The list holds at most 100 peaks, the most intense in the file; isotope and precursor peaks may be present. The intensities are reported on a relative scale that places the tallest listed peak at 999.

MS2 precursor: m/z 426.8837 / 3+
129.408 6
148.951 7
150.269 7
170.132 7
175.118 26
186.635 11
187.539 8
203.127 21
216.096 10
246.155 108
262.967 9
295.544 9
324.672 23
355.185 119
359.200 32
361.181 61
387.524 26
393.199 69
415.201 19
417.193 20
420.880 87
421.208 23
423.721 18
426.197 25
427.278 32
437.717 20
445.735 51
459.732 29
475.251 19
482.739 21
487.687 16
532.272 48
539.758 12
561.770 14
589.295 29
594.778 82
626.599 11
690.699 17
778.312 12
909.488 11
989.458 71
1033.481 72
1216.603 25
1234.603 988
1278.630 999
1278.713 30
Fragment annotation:
mz,ion
175.12,y(1)
216.10,b(2)
246.16,y(2)
355.19,y(9)^3
361.18,y(3)
393.20,y(10)^3
417.19,y(7)-H2O^2
420.88,precursor-H2O^3
421.21,precursor-NH3^3
482.74,y(8)^2
532.27,y(9)^2
589.30,y(10)^2
1033.48,b(9)
1278.63,precursor
What it could be:
1. TNVIPIIEDAR and a calcium ion in place of two protons (+37.947 Da), position not fixed by the fragments (prob. 90%)
Neutral mass: 1277.629 Da

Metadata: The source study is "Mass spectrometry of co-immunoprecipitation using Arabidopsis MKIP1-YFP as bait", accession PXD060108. Organism(s): Arabidopsis thaliana. Soluble leaf proteins immunoprecipitated with anti-YFP µMACS beads; TCA precipitation, microwave trypsin digestion, optional Phoenix cleanup; nanoAcquity C18 90-min gradient, Q Exactive DDA top12 HCD; MaxQuant. The sample: strain: Col-0; extract: anti-YFP co-immunoprecipitate. The digest was prepared with trypsin. The instrument used was Q Exactive. The software merged each recognised isotope cluster into one peak at charge 1.